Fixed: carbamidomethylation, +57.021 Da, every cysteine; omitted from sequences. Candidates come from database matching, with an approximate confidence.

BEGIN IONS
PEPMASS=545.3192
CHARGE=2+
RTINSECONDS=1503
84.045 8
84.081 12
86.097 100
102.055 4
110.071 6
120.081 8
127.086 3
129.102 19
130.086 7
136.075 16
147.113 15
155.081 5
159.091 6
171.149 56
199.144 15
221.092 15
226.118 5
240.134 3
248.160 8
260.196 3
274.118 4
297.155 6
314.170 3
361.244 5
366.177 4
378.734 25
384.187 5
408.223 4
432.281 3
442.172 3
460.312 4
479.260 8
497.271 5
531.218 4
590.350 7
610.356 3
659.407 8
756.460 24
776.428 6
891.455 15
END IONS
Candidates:
* YGIPGAASIIK (prob. 99%)
Elemental formula: C51H84N12O14
Monoisotopic mass: 1088.6230 Da
Error: +0.8 ppm
Cleavages seen: 6 of 10
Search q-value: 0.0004
Protein: UDP-N-acetylmuramoylalanyl-D-glutamate-2, 6-diaminopimelate ligase, putative (COPRO5265_1137, B5Y9J9)
Protein positions: 365-375
Species: Coprothermobacter proteolyticus
Observed mass: 1088.624 Da
Residues the ladder does not order: Y1-G2, G5-A7, S8-I9
Fragment ions: imm K-NH3 84.081; imm L/I 86.097; int(PG-CO) 127.086; y(1)-H2O 129.102; y(1)-NH3 130.086; imm Y 136.075; y(1) 147.113; int(PG) 155.081; b(2) 221.092; int(PGA) 226.118; y(2) 260.196; int(PGAA) 297.155; y(8)++ 378.734; int(PGAAS) 384.187; y(4) 460.312; int(PGAASI) 497.271; y(7) 659.407; y(8) 756.460

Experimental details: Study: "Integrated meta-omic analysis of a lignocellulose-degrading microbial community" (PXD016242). Sample conditions: organism: SEM1b microbial consortium (Ruminiclostridium thermocellum, Coprothermobacter proteolyticus, Methanothermobacter thermautotrophicus and others); material: cells from culture; medium: spruce cellulose medium; time: 13 h. Digestion enzyme: trypsin. Instrument: Q Exactive (fragmentation by HCD).